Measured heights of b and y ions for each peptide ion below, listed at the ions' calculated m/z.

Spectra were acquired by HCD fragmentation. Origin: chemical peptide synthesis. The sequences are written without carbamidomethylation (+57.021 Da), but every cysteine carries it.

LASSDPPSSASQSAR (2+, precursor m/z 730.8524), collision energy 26
[175.12,26] (y1+)
[185.13,52] (b2+)
[272.16,35] (b3+)
[474.22,271] (b5+)
[494.25,1000] (y10++)
[548.28,36] (y5+)
[551.76,50] (y11++)
[619.32,36] (y6+)
[638.79,71] (y13++)
[842.39,38] (b9+)
[890.43,130] (y9+)
[987.49,641] (y10+)
[1102.51,45] (y11+)
[1189.54,35] (y12+)
[1276.58,39] (y13+)

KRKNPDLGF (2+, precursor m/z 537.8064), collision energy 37
[166.09,492] (y1+)
[223.11,285] (y2+)
[370.21,1000] (b6++)
[426.76,765] (b7++)
[455.27,283] (b8++)
[739.42,898] (b6+)
[909.53,204] (b8+)

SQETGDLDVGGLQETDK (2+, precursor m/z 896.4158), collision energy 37
[147.11,132] (y1+)
[216.10,1000] (b2+)
[262.14,157] (y2+)
[345.14,246] (b3+)
[363.19,345] (y3+)
[446.19,41] (b4+)
[492.23,284] (y4+)
[503.21,29] (b5+)
[618.24,23] (b6+)
[620.29,226] (y5+)
[731.32,10] (b7+)
[733.37,108] (y6+)
[790.39,210] (y7+)
[846.35,8] (b8+)
[847.42,666] (y8+)
[946.48,299] (y9+)
[1061.51,213] (y10+)
[1174.59,100] (y11+)
[1289.62,46] (y12+)
[1346.64,97] (y13+)
[1447.69,56] (y14+)
[1576.73,30] (y15+)

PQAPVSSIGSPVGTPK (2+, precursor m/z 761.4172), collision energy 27
[147.11,59] (y1+)
[226.12,696] (b2+)
[244.17,212] (y2+)
[297.16,1000] (b3+)
[345.21,27] (y3+)
[394.21,38] (b4+)
[402.23,43] (y4+)
[493.28,90] (b5+)
[580.31,58] (b6+)
[598.36,111] (y6+)
[613.34,182] (y13++)
[648.86,267] (y14++)
[667.34,40] (b7+)
[685.39,73] (y7+)
[712.89,26] (y15++)
[742.41,197] (y8+)
[780.43,36] (b8+)
[837.45,16] (b9+)
[855.49,87] (y9+)
[924.48,30] (b10+)
[942.53,115] (y10+)
[1029.56,166] (y11+)
[1128.63,38] (y12+)
[1225.68,792] (y13+)
[1278.67,88] (b14+)
[1296.72,358] (y14+)

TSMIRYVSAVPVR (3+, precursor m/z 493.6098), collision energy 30
[175.12,121] (y1+)
[186.12,83] (y3++)
[189.09,159] (b2+)
[235.66,13] (y4++)
[274.19,22] (y2+)
[295.16,16] (b5++)
[314.69,4] (y6++)
[320.13,12] (b3+)
[371.24,598] (y3+)
[376.69,20] (b6++)
[426.23,6] (b7++)
[469.74,10] (b8++)
[470.31,107] (y4+)
[505.26,6] (b9++)
[523.81,82] (y9++)
[541.35,120] (y5+)
[580.35,329] (y10++)
[589.31,52] (b5+)
[628.38,363] (y6+)
[645.87,1000] (y11++)
[689.39,555] (y12++)
[727.45,22] (y7+)
[752.38,77] (b6+)
[851.44,37] (b7+)
[890.51,26] (y8+)
[938.48,21] (b8+)
[1009.51,114] (b9+)
[1108.58,10] (b10+)